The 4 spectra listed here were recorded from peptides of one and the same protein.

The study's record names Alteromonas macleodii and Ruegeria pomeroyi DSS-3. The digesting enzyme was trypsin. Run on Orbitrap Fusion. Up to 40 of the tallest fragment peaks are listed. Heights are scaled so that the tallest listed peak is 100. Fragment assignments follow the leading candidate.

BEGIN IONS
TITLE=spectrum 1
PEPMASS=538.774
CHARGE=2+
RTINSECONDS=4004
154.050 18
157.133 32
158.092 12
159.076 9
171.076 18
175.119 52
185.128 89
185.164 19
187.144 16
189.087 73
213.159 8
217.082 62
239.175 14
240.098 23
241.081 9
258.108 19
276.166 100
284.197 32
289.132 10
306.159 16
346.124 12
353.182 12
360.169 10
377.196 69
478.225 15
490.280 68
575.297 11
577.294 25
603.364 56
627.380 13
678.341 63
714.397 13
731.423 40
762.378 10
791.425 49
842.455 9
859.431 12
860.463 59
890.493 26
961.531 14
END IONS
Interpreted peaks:
- 175.119: y1
- 306.159: y2
- 377.196: y3
- 490.280: y4
- 603.364: y5
- 731.423: y6
- 860.463: y7
- 217.082: b2
- 346.124: b3
- 158.092: y1-NH3
- 289.132: y2-NH3
- 360.169: y3-NH3
- 714.397: y6-NH3
- 842.455: y7-H2O
- 189.087: a2
- 157.133: IA-CO internal
- 185.128: IA internal
- 240.098: EQ-H2O internal
- 258.108: EQ internal
Putative IDs:
#1 SEEQLIAMR 99%

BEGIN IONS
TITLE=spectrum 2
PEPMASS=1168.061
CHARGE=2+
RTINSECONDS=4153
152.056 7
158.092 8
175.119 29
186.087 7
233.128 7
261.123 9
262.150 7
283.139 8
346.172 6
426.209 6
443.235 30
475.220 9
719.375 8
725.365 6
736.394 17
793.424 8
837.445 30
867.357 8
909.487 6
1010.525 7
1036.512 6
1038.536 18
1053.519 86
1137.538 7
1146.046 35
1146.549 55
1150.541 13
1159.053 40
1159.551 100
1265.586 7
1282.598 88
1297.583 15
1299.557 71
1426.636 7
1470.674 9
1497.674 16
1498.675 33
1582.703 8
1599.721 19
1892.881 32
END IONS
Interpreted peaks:
- 175.119: y1
- 262.150: y2
- 736.394: y6
- 837.445: y7
- 1053.519: y9
- 1297.583: y11
- 1426.636: y12
- 1497.674: y13
- 1892.881: y17
- 186.087: b2
- 443.235: b4
- 725.365: b7
- 909.487: b9
- 1038.536: b10
- 1282.598: b12
- 1498.675: b14
- 1599.721: b15
- 346.172: y3-NH3
- 719.375: y6-NH3
- 426.209: b4-NH3
- 1150.541: b11-NH3
- 1582.703: b15-NH3
- 158.092: a2
- 1470.674: a14
- 1159.053: precursor-H2O²⁺
- 1159.551: precursor-NH3²⁺
- 233.128: PY-CO internal
- 261.123: PY internal
- 283.139: PAN internal
Putative IDs:
#1 NATRPANIAEEDSETPYLTSR 99%

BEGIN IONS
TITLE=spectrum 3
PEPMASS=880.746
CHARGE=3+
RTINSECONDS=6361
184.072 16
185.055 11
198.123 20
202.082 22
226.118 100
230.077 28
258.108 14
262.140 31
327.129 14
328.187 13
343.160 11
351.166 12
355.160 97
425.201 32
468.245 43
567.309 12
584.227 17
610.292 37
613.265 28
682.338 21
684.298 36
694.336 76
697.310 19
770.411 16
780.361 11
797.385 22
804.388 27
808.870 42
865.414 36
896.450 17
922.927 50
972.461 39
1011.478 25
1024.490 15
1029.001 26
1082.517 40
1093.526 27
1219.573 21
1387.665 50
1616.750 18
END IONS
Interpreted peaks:
- 262.140: y2
- 425.201: y3
- 613.265: y5
- 684.298: y6
- 797.385: y7
- 896.450: y8
- 1011.478: y9
- 1082.517: y10
- 1219.573: y11
- 610.292: y11²⁺
- 1387.665: y13
- 694.336: y13²⁺
- 780.361: y15²⁺
- 808.870: y16²⁺
- 865.414: y17²⁺
- 922.927: y18²⁺
- 972.461: y19²⁺
- 1029.001: y20²⁺
- 1093.526: y21²⁺
- 804.388: y23³⁺
- 230.077: b2
- 327.129: b3
- 584.227: b5
- 697.310: b6
- 1024.490: b9
- 202.082: a2
- 198.123: PQ-CO internal
- 226.118: PQ internal
- 258.108: QE internal
- 328.187: LVD internal
- 343.160: DLGG internal
- 355.160: PQE internal
- 468.245: PQEL internal
- 567.309: PQELV internal
- 682.338: PQELVD internal
Putative IDs:
#1 NDPQELVDLGGDPAHADVIAGMYDK 99%

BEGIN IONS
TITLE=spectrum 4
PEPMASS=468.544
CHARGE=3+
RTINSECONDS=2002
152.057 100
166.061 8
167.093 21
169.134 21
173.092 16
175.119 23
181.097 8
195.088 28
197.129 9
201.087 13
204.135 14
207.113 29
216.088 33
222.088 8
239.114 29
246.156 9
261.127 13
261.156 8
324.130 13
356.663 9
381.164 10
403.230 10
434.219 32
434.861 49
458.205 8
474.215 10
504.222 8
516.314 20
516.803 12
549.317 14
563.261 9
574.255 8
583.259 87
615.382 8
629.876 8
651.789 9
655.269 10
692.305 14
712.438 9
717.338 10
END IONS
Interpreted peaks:
- 175.119: y1
- 246.156: y2
- 434.219: y4
- 563.261: y5
- 692.305: y6
- 583.259: y10²⁺
- 651.789: y11²⁺
- 434.861: y11³⁺
- 239.114: b2
- 356.663: b6²⁺
- 574.255: y10-H2O²⁺
- 474.215: MRAD internal
Putative IDs:
#1 THMRADEEGMAR 99%

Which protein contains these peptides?
Sulfatase family protein (SPO3593, Q5LMH0, Ruegeria pomeroyi).

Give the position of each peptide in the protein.
THMRADEEGMAR (98-109), NATRPANIAEEDSETPYLTSR (190-210), NDPQELVDLGGDPAHADVIAGMYDK (465-489), SEEQLIAMR (504-512).

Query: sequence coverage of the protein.
Residue count: 67 covered of 552 total (12%).